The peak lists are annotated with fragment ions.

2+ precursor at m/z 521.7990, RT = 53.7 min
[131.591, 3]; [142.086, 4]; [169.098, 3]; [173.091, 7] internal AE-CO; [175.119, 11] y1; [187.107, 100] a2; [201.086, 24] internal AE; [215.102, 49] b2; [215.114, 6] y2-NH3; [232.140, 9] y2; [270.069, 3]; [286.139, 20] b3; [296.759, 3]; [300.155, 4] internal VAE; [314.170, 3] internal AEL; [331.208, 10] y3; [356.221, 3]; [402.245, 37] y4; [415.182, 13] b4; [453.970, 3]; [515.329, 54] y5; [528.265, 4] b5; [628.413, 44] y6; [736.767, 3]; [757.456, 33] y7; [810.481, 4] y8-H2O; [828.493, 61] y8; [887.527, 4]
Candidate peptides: {"DVAELIAVGR": 0.99}
Theoretical neutral mass: 1041.5819 Da
Explained intensity: 94%
Order not shown by the fragments: D1-V2

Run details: For digestion, trypsin was used. Spectra from Orbitrap Exploris 480, fragmentation method HCD.